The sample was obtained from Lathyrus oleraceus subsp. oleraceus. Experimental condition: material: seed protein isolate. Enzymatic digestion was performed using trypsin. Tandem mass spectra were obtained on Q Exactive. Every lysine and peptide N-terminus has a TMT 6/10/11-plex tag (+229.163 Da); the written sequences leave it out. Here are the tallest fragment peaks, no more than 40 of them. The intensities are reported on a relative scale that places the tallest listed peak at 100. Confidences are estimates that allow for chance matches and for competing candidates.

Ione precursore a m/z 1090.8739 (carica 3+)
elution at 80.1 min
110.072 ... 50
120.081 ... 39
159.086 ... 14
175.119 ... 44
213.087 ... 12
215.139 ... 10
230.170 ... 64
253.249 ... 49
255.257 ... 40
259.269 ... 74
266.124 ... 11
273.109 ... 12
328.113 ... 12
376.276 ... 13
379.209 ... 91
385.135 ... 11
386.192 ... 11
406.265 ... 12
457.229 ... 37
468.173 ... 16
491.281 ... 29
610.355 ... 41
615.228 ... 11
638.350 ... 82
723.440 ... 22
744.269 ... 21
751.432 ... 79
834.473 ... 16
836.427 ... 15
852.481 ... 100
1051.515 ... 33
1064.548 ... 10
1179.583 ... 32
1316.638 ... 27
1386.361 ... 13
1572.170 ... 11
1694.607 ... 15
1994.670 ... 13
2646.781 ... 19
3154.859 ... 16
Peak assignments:
- 110.072: imm(H)
- 120.081: imm(F)
- 175.119: y1+
- 213.087: internal PD
- 215.139: internal IT
- 230.170: cleaved tag
- 266.124: internal HQ
- 328.113: internal PDD
- 379.209: y3+
- 385.135: internal PDDG
- 406.265: a2+
- 491.281: b3+
- 610.355: a4+
- 615.228: internal PDDGTE
- 638.350: b4+
- 723.440: a5+
- 751.432: b5+
- 834.473: b6-H2O+
- 836.427: y7+
- 852.481: b6+
- 1051.515: y9+
- 1179.583: b9+
- 1316.638: y11+
Ranked matches:
1. GFGFITPDDGTEELFVHQSQIQTDGFR	90%
Elemental formula: C144[13C]4H217N36[15N]O47
Error: +5.1 ppm
Share of listed intensity explained: 69%
Bonds covered: 10 of 26
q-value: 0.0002
Protein match: Uncharacterized protein (KIW84_073946, A0A9D4VQJ5)
Species: Pisum sativum